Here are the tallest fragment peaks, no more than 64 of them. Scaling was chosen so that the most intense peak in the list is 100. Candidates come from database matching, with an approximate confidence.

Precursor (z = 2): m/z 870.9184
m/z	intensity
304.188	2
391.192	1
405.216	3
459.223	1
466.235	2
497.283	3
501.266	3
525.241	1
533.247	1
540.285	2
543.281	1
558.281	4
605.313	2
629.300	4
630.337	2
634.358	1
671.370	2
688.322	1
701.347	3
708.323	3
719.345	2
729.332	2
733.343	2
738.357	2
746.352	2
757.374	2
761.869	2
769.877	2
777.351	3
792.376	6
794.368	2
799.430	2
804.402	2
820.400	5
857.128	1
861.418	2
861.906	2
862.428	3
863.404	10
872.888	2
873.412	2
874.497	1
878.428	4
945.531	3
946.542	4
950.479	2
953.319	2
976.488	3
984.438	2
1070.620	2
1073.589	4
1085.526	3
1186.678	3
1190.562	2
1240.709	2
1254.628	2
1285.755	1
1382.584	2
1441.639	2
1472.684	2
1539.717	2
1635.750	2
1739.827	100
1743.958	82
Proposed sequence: TTTC[+57.0215]SK[+86.0368]LAYYYQR (confidence 35%)
Measured neutral mass: 1739.822 Da
Matched peaks: 466.235 [y3], 629.300 [y4], 719.345 [y10^2+], 769.877 [y11^2+], 792.376 [y5], 820.400 [y12^2+], 861.418 [b7-NH3], 861.906 [precursor-H2O^2+], 863.404 [y6], 878.428 [b7], 976.488 [y7]

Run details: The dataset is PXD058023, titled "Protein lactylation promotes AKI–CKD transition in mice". Taxonomy: Mus musculus. Sample details: material: kidney. Cleavage enzyme: trypsin. Acquisition was done on timsTOF Pro. Note that fragments of known charge are reported as if singly charged.